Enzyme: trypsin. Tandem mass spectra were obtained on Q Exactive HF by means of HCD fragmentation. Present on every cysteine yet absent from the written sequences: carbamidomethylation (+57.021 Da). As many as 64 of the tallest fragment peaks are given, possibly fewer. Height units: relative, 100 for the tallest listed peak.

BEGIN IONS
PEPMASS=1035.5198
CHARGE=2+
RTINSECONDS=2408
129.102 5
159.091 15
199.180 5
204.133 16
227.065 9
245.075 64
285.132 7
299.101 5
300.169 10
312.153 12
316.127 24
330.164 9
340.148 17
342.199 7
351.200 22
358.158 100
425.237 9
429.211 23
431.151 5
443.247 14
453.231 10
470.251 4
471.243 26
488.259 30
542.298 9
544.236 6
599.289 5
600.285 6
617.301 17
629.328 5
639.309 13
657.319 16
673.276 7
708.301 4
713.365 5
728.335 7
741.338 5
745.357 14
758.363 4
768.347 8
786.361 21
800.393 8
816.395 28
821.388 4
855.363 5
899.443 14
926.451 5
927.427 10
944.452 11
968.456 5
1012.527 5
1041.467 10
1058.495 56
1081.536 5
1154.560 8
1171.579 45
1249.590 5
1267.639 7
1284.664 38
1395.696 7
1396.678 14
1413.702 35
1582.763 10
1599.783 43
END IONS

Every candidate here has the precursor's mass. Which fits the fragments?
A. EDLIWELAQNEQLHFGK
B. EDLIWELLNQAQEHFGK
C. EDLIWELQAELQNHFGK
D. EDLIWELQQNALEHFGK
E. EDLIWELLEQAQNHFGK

B - EDLIWELLNQAQEHFGK.

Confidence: confident
Fragment ions: {"358.158": "b3+", "245.075": "b2+", "1058.495": "y9+", "1171.579": "y10+", "1599.783": "y13+", "1284.664": "y11+", "1413.702": "y12+", "488.259": "y4+", "816.395": "y7+", "471.243": "b4+", "316.127": "WE internal", "429.211": "IWE internal", "351.200": "y3+", "786.361": "b6+", "340.148": "b3-H2O+", "617.301": "y5+", "657.319": "b5+", "204.133": "y2+", "159.091": "Imm-W", "1396.678": "y12-NH3+", "745.357": "y6+", "899.443": "b7+", "443.247": "a4+", "639.309": "b5-H2O+", "944.452": "y8+", "300.169": "IW internal", "927.427": "y8-NH3+", "453.231": "b4-H2O+", "1041.467": "y9-NH3+", "1582.763": "b13+", "542.298": "LIWE internal", "227.065": "b2-H2O+", "330.164": "a3+", "1154.560": "y10-NH3+", "768.347": "b6-H2O+", "800.393": "y13++", "1267.639": "y11-NH3+", "285.132": "HF internal", "728.335": "y6-NH3+", "1395.696": "y12-H2O+", "342.199": "DLI internal", "629.328": "a5+", "1012.527": "b8+", "599.289": "y5-H2O+", "129.102": "y1-H2O+", "758.363": "a6+", "470.251": "y4-H2O+"}